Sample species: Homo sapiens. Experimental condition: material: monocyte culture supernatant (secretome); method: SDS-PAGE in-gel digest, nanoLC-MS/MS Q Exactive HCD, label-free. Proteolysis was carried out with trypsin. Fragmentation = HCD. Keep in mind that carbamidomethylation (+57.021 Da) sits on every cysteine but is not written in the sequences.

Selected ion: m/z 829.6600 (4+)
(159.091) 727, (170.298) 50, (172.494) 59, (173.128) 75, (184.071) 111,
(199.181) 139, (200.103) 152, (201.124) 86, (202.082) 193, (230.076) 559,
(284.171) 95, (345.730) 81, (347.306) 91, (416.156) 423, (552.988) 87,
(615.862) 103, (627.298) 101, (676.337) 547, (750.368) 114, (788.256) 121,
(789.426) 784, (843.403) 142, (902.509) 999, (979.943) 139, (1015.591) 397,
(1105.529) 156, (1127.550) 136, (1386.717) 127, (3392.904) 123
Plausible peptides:
  NDWETTIEN[+0.9840]FHVVETLADNAIIIYQTHK [80%]
  NDWETTIENFHVVETLADN[+0.9840]AIIIYQTHK [5%]
Positional isomers that this scan does not fully resolve.
From protein: Ceramide transfer protein (CERT1, Q9Y5P4)
Species: Homo sapiens
Measured neutral mass: 3314.611 Da
Fragment ions (best match):
159.09 Imm-W
202.08 a2
230.08 b2
284.17 y2
416.16 b3
676.34 y5
789.43 y6
902.51 y7
1015.59 y8
1386.72 y12